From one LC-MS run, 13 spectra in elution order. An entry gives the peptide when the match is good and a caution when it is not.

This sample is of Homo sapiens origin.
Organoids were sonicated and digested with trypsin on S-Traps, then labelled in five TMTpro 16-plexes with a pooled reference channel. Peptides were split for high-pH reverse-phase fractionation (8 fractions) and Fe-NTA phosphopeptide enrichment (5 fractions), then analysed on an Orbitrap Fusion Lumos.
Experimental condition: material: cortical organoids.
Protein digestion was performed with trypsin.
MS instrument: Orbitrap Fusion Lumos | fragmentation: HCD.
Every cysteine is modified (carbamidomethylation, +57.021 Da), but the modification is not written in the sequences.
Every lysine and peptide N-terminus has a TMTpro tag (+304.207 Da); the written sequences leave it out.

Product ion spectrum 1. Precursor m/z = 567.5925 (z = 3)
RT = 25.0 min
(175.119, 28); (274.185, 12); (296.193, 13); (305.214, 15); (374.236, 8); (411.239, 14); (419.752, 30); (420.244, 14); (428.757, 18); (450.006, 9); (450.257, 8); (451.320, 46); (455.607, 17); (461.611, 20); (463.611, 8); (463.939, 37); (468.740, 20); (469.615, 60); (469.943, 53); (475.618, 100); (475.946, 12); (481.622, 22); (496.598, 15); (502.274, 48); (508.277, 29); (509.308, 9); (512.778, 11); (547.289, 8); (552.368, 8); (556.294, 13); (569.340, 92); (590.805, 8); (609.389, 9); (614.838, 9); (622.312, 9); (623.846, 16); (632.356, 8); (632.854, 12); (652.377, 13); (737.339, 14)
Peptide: S(ph)RS(ph)RT(ph)PPVTR
Certainty: 0.65
Fragment ions: 175.119 (y1); 569.340 (y5); 652.377 (y6-H3PO4); 305.214 (tag ion)

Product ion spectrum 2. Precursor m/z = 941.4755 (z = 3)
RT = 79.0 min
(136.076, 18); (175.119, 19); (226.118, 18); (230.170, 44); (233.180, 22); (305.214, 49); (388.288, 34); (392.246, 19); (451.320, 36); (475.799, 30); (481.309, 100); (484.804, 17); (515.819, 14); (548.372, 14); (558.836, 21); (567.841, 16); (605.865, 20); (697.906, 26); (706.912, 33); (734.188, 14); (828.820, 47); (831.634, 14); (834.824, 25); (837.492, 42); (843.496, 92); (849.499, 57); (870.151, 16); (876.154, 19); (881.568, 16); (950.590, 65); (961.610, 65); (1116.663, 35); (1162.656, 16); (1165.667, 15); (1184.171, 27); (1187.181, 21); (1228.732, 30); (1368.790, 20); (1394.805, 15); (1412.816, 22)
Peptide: SGKS(ph)PS(ph)PSPTS(ph)PGSLRK
Certainty: 0.85
Fragment ions: 451.320 (y1); 961.610 (y6); 481.309 (y6(2+)); 392.246 (b1); 881.568 (b3); 515.819 (y7-H3PO4(2+)); 1228.732 (y9-H3PO4); 1412.816 (y11-H3PO4); 706.912 (y11-H3PO4(2+)); 950.590 (b4-H3PO4); 475.799 (b4-H3PO4(2+)); 305.214 (tag ion)

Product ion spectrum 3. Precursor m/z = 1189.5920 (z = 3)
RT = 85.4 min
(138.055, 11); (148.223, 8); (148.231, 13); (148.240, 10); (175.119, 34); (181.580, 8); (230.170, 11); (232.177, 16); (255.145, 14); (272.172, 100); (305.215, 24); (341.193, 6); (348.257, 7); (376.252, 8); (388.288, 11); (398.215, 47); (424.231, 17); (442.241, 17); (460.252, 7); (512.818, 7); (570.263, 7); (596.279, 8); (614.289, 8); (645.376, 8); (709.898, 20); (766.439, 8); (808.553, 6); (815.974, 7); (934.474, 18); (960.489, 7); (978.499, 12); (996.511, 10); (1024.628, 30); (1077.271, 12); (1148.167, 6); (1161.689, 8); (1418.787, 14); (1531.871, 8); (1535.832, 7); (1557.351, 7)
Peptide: AKTDHGAEIVYKS(ph)PVVS(ph)GDTS(ph)PR
Certainty: 0.50
Alternatives: AKTDHGAEIVY(ph)KS(ph)PVVSGDTS(ph)PR (0.45)
Positional isomers that this scan does not fully resolve.
Fragment ions (best match): 175.119 (y1); 272.172 (y2); 376.252 (b1); 808.553 (b2); 1024.628 (b4); 512.818 (b4(2+)); 1161.689 (b5); 645.376 (b7(2+)); 1418.787 (b8); 709.898 (b8(2+)); 1531.871 (b9); 766.439 (b9(2+)); 815.974 (b10(2+)); 255.145 (y2-NH3); 341.193 (y3-H3PO4); 442.241 (y4-H3PO4); 614.289 (y6-H3PO4); 1148.167 (b13-H3PO4(2+)); 348.257 (a1); 305.215 (tag ion)

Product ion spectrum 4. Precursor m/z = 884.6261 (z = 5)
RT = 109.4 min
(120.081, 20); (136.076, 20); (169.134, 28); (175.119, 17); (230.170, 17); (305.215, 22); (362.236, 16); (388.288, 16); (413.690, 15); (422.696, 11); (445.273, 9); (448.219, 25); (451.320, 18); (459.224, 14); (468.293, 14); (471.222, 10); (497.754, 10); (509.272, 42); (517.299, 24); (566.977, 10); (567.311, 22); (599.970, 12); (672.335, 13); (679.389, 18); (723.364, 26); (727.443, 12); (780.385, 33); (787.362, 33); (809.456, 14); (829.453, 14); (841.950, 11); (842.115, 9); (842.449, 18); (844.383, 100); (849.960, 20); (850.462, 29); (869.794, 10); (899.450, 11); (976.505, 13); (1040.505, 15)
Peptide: GM(ox)YDGPVFDLTTT(ph)PKGGT(ph)PAGSARGS(ph)PTRPNPPVR
Certainty: 0.35
Alternatives: GM(ox)YDGPVFDLT(ph)TTPKGGT(ph)PAGSARGS(ph)PTRPNPPVR (0.10); GM(ox)YDGPVFDLTT(ph)TPKGGT(ph)PAGSARGS(ph)PTRPNPPVR (0.10); GM(ox)YDGPVFDLT(ph)TT(ph)PKGGTPAGSARGS(ph)PTRPNPPVR (0.10)
Positional isomers that this scan does not fully resolve.
Fragment ions (best match): 175.119 (y1); 468.293 (y4); 679.389 (y6); 517.299 (y9(2+)); 362.236 (b1); 509.272 (b2); 672.335 (b3); 787.362 (b4); 844.383 (b5); 1040.505 (b7); 849.960 (y17-H3PO4(2+)); 445.273 (b2-CH4SO); 723.364 (b4-CH4SO); 780.385 (b5-CH4SO); 976.505 (b7-CH4SO); 459.224 (int(PVFD)); 120.081 (immonium F); 136.076 (immonium Y); 305.215 (tag ion); 850.462 (y17-H3PO4(2+) iso1)

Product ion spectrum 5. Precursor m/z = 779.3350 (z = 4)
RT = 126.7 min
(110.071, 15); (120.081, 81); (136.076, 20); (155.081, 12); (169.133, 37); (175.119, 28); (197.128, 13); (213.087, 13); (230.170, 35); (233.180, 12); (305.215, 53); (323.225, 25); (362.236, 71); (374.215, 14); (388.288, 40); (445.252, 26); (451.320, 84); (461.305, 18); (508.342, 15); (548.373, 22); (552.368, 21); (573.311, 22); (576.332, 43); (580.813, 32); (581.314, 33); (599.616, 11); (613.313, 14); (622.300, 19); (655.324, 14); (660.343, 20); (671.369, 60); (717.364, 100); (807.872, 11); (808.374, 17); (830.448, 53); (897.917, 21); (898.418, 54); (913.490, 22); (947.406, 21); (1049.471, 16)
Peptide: GPPDFS(ph)S(ph)DEEREPT(ph)PVLGSGAAAAGR
Certainty: 0.75
Fragment ions: 175.119 (y1); 374.215 (y4); 445.252 (y5); 573.311 (y7); 660.343 (y8); 717.364 (y9); 830.448 (y10); 362.236 (b1); 671.369 (b4); 120.081 (immonium F); 305.215 (tag ion)

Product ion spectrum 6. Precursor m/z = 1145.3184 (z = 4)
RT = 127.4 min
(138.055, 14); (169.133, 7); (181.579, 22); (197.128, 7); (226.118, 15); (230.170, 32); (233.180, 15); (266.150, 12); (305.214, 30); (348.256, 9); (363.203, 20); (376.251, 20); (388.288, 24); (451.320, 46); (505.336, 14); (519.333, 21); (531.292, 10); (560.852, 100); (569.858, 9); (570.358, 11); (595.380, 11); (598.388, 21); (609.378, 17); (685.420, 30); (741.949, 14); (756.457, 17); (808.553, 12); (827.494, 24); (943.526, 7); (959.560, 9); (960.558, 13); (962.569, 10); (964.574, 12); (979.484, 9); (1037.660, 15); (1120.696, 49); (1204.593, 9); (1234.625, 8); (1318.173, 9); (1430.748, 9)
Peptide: AKTQT(ph)PPVS(ph)PAPQPTEERLPSS(ph)PVYEDAASFK
Certainty: 0.50
Alternatives: AKTQT(ph)PPVS(ph)PAPQPTEERLPS(ph)SPVYEDAASFK (0.10); AKTQT(ph)PPVS(ph)PAPQPT(ph)EERLPSSPVYEDAASFK (0.10); AKTQT(ph)PPVSPAPQPTEERLPS(ph)S(ph)PVYEDAASFK (0.05)
Positional isomers that this scan does not fully resolve.
Fragment ions (best match): 451.320 (y1); 598.388 (y2); 685.420 (y3); 756.457 (y4); 827.494 (y5); 1234.625 (y8); 1430.748 (y10); 376.251 (b1); 808.553 (b2); 1037.660 (b4); 519.333 (b4(2+)); 1120.696 (b5-H3PO4); 560.852 (b5-H3PO4(2+)); 609.378 (b6-H3PO4(2+)); 348.256 (a1); 169.133 (int(PV-CO)); 197.128 (int(PV)); 226.118 (int(PQ)); 266.150 (int(PAP)); 305.214 (tag ion)

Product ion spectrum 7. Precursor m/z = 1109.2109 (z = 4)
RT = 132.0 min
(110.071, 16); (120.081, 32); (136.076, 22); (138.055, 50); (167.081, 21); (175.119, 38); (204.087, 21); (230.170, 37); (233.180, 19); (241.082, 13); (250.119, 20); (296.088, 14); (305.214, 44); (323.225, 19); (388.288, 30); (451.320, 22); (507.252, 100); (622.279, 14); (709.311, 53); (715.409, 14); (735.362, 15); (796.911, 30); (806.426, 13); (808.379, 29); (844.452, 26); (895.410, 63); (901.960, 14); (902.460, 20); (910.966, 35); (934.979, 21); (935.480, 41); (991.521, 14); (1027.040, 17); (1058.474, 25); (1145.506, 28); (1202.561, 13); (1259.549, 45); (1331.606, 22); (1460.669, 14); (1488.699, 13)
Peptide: KRS(ph)S(ph)S(ph)EDDDLDVESDFDDASINSYSVSDGSTSR
Certainty: 0.15
Alternatives: KRS(ph)SS(ph)EDDDLDVES(ph)DFDDASINSYSVSDGSTSR (0.15); KRSS(ph)S(ph)EDDDLDVES(ph)DFDDASINSYSVSDGSTSR (0.15); KRS(ph)S(ph)SEDDDLDVES(ph)DFDDASINSYSVSDGSTSR (0.15)
Positional isomers that this scan does not fully resolve.
Fragment ions (best match): 175.119 (y1); 507.252 (y5); 622.279 (y6); 709.311 (y7); 808.379 (y8); 895.410 (y9); 1058.474 (y10); 1145.506 (y11); 1259.549 (y12); 120.081 (immonium F); 136.076 (immonium Y); 305.214 (tag ion)

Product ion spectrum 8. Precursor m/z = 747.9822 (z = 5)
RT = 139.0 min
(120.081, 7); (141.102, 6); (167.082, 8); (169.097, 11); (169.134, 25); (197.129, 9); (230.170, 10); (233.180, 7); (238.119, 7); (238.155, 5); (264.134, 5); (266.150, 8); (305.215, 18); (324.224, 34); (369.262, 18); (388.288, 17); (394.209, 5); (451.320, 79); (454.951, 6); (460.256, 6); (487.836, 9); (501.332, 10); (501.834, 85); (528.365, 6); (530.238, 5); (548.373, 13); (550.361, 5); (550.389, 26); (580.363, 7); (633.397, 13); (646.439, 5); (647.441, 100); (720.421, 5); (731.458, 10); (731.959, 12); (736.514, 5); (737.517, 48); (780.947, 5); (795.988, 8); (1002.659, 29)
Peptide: KPPAPPS(ph)PVQSQS(ph)PSTNWS(ph)PAVPVK
Certainty: 0.45
Alternatives: KPPAPPS(ph)PVQS(ph)QSPSTNWS(ph)PAVPVK (0.10); KPPAPPS(ph)PVQSQSPS(ph)TNWS(ph)PAVPVK (0.10); KPPAPPS(ph)PVQSQSPST(ph)NWS(ph)PAVPVK (0.05)
Positional isomers that this scan does not fully resolve.
Fragment ions (best match): 451.320 (y1); 550.389 (y2); 647.441 (y3); 324.224 (y3(2+)); 737.517 (b1); 369.262 (b1(2+)); 1002.659 (b4); 501.834 (b4(2+)); 550.361 (b5(2+)); 633.397 (b7-H3PO4(2+)); 731.458 (b9-H3PO4(2+)); 141.102 (int(PA-CO)); 169.097 (int(PA)); 169.134 (int(PV-CO)); 197.129 (int(PV)); 266.150 (int(PPA)); 460.256 (int(PPAPP)); 305.215 (tag ion); 731.959 (b9-H3PO4(2+) iso1)

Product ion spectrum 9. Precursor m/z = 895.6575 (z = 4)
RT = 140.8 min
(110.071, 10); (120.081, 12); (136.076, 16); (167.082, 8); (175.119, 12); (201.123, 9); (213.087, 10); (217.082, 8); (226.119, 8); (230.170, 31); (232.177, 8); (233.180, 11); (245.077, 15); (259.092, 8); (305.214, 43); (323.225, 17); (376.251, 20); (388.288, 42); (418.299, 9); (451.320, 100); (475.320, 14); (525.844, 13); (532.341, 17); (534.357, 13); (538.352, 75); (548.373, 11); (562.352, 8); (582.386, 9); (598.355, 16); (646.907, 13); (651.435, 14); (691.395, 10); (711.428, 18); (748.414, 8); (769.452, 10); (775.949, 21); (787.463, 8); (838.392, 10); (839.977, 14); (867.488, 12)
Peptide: KIAELEEEQSQGS(ph)TT(ph)NS(ph)DWM(ox)K
Certainty: 0.15
Alternatives: KIAELEEEQSQGS(ph)T(ph)TNS(ph)DWM(ox)K (0.15); KIAELEEEQSQGST(ph)T(ph)NS(ph)DWM(ox)K (0.10); KIAELEEEQS(ph)QGS(ph)TTNS(ph)DWM(ox)K (0.10)
Positional isomers that this scan does not fully resolve.
Fragment ions (best match): 451.320 (y1); 598.355 (y2); 525.844 (b4(2+)); 582.386 (b5(2+)); 646.907 (b6(2+)); 711.428 (b7(2+)); 775.949 (b8(2+)); 839.977 (b9(2+)); 534.357 (y2-CH4SO); 305.214 (tag ion)

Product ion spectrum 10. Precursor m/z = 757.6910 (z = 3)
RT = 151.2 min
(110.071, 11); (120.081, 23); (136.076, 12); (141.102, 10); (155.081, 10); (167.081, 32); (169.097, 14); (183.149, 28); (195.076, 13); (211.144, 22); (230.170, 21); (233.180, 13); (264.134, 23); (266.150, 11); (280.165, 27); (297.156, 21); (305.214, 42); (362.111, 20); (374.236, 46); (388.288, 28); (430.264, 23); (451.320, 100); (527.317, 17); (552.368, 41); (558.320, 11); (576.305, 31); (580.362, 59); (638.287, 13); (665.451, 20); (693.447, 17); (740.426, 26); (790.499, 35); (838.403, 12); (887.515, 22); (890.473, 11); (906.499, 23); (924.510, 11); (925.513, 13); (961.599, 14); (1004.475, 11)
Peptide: S(ph)PSLS(ph)PSPPS(ph)PLEK
Certainty: 0.90
Alternatives: S(ph)PSLSPS(ph)PPS(ph)PLEK (0.05)
Positional isomers that this scan does not fully resolve.
Fragment ions (best match): 451.320 (y1); 580.362 (y2); 693.447 (y3); 790.499 (y4); 576.305 (y7(2+)); 430.264 (y5-H3PO4(2+)); 527.317 (y7-H3PO4(2+)); 558.320 (b3-H3PO4); 638.287 (b3-H2O); 838.403 (b5-H3PO4); 362.111 (int(PPS(ph))); 305.214 (tag ion)

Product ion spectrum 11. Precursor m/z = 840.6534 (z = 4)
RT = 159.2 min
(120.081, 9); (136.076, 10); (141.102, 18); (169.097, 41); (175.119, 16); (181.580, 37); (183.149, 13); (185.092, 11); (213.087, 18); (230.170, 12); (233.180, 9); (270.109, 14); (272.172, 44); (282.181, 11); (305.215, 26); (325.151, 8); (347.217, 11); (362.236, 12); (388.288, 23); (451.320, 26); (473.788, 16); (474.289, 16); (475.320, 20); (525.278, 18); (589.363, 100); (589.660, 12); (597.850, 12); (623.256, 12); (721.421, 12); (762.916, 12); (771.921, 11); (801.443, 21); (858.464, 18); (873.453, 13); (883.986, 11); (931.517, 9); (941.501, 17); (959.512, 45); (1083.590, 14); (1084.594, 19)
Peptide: GLNPDGTPALS(ph)TLGGFS(ph)PASKPSS(ph)PR
Certainty: 0.25
Alternatives: GLNPDGTPALST(ph)LGGFS(ph)PASKPSS(ph)PR (0.20); GLNPDGTPALSTLGGFS(ph)PAS(ph)KPSS(ph)PR (0.15)
Positional isomers that this scan does not fully resolve.
Fragment ions (best match): 175.119 (y1); 272.172 (y2); 623.256 (y5); 362.236 (b1); 475.320 (b2); 589.363 (b3); 801.443 (b5); 858.464 (b6); 959.512 (b7); 525.278 (y5-H3PO4); 941.501 (b7-H2O); 931.517 (a7); 141.102 (int(PA-CO)); 169.097 (int(PA)); 185.092 (int(PS)); 213.087 (int(PD)); 270.109 (int(PDG)); 282.181 (int(PAL)); 120.081 (immonium F); 305.215 (tag ion)

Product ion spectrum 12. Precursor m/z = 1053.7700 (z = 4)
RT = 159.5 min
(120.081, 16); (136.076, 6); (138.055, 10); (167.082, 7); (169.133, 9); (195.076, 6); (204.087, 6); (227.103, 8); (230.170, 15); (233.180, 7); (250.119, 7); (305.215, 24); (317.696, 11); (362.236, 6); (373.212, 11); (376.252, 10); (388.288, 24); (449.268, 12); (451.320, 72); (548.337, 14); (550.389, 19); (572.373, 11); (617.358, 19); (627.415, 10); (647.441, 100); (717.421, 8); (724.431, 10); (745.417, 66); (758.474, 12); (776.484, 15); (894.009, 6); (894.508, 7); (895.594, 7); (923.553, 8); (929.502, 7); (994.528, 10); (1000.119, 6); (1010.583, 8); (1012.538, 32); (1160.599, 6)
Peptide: GSVS(ph)QPST(ph)PS(ph)PPKPTGIFQTSANSSFEPVK
Certainty: 0.25
Alternatives: GSVS(ph)QPST(ph)PSPPKPTGIFQTS(ph)ANSSFEPVK (0.10); GSVS(ph)QPST(ph)PSPPKPTGIFQTSANS(ph)SFEPVK (0.05); GSVS(ph)QPSTPS(ph)PPKPTGIFQTS(ph)ANSSFEPVK (0.05)
Positional isomers that this scan does not fully resolve.
Fragment ions (best match): 451.320 (y1); 550.389 (y2); 647.441 (y3); 776.484 (y4); 923.553 (y5); 1010.583 (y6); 362.236 (b1); 449.268 (b2); 548.337 (b3); 758.474 (y4-H2O); 617.358 (b4-H3PO4); 745.417 (b5-H3PO4); 929.502 (b7-H3PO4); 227.103 (int(EP)); 627.415 (int(PPK)); 120.081 (immonium F); 305.215 (tag ion)

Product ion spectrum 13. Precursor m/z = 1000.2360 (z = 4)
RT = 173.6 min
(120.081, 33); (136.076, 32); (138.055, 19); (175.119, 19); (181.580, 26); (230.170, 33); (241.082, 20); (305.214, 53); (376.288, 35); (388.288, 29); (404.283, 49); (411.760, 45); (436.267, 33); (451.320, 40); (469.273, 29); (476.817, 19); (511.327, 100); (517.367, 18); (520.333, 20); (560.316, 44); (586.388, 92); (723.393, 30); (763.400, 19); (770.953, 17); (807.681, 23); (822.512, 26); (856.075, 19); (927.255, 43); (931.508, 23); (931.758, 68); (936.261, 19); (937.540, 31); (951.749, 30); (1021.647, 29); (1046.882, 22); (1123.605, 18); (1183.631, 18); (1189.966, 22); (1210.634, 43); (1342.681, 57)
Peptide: VLS(ph)PLRS(ph)PPLIGSESAYES(ph)FLSADDKASGR
Certainty: 0.25
Alternatives: VLS(ph)PLRS(ph)PPLIGSES(ph)AYESFLSADDKASGR (0.20); VLS(ph)PLRS(ph)PPLIGS(ph)ESAYESFLSADDKASGR (0.20); VLS(ph)PLRS(ph)PPLIGSESAY(ph)ESFLSADDKASGR (0.10)
Positional isomers that this scan does not fully resolve.
Fragment ions (best match): 175.119 (y1); 822.512 (y5); 411.760 (y5(2+)); 937.540 (y6); 469.273 (y6(2+)); 1123.605 (y8); 1210.634 (y9); 404.283 (b1); 517.367 (b2); 586.388 (b3-H3PO4); 763.400 (b4-H2O); 476.817 (b6-H3PO4(2+)); 560.316 (b7-H3PO4(2+)); 376.288 (a1); 120.081 (immonium F); 136.076 (immonium Y); 305.214 (tag ion)